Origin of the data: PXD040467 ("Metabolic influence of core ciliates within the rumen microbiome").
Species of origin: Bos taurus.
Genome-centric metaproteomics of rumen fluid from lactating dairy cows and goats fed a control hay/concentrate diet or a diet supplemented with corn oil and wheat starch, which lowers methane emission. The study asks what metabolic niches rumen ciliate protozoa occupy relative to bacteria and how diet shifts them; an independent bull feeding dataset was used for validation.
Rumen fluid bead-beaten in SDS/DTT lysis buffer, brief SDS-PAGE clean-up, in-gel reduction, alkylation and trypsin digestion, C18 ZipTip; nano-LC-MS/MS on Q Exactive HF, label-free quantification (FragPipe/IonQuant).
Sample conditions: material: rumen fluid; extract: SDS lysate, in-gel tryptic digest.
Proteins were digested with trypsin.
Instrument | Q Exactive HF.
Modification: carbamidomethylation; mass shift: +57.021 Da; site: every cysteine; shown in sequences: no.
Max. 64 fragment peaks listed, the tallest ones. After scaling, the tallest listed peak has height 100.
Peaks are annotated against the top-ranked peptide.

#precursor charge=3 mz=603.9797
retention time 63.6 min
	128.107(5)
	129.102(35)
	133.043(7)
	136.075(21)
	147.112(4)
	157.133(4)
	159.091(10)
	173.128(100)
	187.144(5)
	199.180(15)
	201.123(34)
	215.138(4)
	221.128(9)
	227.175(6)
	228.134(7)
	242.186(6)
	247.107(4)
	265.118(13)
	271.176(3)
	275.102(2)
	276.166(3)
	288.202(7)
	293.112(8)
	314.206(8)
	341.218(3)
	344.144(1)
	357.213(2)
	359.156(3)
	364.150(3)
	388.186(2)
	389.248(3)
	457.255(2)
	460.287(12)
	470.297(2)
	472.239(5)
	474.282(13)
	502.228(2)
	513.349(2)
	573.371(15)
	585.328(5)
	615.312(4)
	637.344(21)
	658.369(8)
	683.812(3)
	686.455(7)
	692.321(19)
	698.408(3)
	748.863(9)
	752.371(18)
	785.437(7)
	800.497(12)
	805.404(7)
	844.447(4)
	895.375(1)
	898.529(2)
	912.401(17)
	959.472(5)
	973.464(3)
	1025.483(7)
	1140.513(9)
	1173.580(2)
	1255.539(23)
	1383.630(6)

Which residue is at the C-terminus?
It is arginine (R).

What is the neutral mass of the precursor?
The expression (m/z − 1.00728) × 3 evaluates to 1808.917 Da.

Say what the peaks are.
y2 288.202
y3 474.282
y4 637.344
y5 752.371
y6 912.401
y7 1025.483
y8 1140.513
y9 1255.539
y10 1383.630
y10 2+ 692.321
y11 2+ 748.863
y12 2+ 805.404
b2 201.123
b3 314.206
b7 785.437
b8 898.529
b10 1173.580
y2-NH3 271.176
y3-NH3 457.255
y6-NH3 895.375
y10-NH3 2+ 683.812
a2 173.128
internal IL-CO 199.180
internal IL 227.175
internal LK 242.186
internal DDL 344.144
internal LKD 357.213
internal KDD 359.156
internal LLKD 470.297
internal LKDD 472.239
immonium C(cam) 133.043
immonium Y 136.075
immonium W 159.091

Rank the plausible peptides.
SILLKDDLCDYWIR
Match probability: 0.99

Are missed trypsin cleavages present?
1, after K5.

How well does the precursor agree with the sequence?
Taking 603.9783 as the calculated m/z, the error equals +2.3 ppm.

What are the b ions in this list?
b2, b3, b7, b8 and b10.

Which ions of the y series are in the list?
y2, y3, y4, y5, y6, y7, y8, y9, y10, y11 and y12.